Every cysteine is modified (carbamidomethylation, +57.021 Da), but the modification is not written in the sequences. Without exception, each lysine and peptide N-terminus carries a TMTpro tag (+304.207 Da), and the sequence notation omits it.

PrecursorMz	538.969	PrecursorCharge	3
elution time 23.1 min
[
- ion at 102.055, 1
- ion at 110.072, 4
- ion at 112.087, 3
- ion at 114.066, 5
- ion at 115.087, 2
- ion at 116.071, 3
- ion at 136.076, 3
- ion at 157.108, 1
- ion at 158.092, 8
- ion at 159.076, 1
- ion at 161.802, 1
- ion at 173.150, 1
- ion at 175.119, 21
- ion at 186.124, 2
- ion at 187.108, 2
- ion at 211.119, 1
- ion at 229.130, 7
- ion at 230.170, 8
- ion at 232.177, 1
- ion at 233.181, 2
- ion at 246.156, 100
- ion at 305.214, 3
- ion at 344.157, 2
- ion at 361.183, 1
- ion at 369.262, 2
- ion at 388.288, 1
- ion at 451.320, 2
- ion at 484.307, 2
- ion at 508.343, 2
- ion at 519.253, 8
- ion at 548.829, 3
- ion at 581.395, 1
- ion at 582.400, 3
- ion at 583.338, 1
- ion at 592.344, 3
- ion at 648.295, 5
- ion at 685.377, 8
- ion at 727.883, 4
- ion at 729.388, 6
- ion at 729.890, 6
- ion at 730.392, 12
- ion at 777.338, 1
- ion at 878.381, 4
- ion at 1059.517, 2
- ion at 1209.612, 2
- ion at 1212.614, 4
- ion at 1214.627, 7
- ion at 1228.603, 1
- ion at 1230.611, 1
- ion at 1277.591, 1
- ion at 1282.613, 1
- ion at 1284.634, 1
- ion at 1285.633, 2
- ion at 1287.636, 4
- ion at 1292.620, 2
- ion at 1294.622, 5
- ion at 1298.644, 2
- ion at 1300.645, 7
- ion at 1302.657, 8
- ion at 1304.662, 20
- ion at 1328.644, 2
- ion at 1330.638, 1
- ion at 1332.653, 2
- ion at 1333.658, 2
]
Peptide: KTEESADAR, 0.99
PTMs: only the fixed ones | Calculated monoisotopic mass: 1613.8870 Da | Explained intensity: 55% | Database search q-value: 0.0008 | Protein: Laminin subunit beta-1 (LAMB1, P07942) | Protein positions: 1708-1716 | Protein's organism: Homo sapiens | Measured neutral mass: 1613.885 Da | Order taken from the database: none
Explained peaks: 102.055 [immonium E] | 112.087 [immonium R-NH3] | 157.108 [y(1)-H2O] | 158.092 [y(1)-NH3] | 159.076 [int. SA] | 175.119 [y(1)] | 229.130 [y(2)-NH3] | 246.156 [y(2)] | 305.214 [cleaved tag] | 344.157 [y(3)-NH3] | 361.183 [y(3)] | 369.262 [b(1)^2+] | 484.307 [b(3)^2+] | 519.253 [y(5)] | 548.829 [b(4)^2+] | 583.338 [b(5)-H2O^2+] | 592.344 [b(5)^2+] | 648.295 [y(6)] | 685.377 [b(7)^2+] | 777.338 [y(7)] | 878.381 [y(8)]

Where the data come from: Sample: Homo sapiens. Sample details: strain: PC3; fraction: 7. Digestion protease: trypsin. The instrument was Q Exactive, and the fragmentation method was HCD.